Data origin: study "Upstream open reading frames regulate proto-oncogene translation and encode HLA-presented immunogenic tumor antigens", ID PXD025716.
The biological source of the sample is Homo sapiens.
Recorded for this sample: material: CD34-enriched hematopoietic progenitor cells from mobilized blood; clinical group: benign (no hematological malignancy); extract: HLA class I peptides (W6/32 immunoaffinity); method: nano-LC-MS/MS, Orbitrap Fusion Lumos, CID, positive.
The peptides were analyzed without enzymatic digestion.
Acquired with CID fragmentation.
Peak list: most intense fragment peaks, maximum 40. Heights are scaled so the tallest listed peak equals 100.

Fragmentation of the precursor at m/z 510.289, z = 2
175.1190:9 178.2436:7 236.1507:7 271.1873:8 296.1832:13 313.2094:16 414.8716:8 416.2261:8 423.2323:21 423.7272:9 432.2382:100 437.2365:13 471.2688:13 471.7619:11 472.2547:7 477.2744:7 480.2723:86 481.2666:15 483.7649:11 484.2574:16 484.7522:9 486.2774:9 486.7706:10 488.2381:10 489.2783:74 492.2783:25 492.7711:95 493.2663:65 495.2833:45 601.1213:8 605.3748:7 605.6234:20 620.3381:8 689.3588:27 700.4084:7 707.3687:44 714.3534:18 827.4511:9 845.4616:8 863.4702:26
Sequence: RRSSASISR
Confidence: high
Lower-ranked matches: none in contention
Formula: C39H74N18O14; Explained intensity: 32%; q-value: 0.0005; Source protein: SH2 domain-containing protein 3C (SH2D3C, Q8N5H7); Residues: 33-41; Protein's organism: Homo sapiens; Residues whose order the peaks leave open: S4-S8
Ions assigned: y1 175.1190, b2-NH3 296.1832, b2 313.2094, b8(2+) 423.2323, y8-NH3(2+) 423.7272, y8(2+) 432.2382, y6 620.3381, y7-H2O 689.3588, y7 707.3687, b8-H2O 827.4511, b8 845.4616, y8 863.4702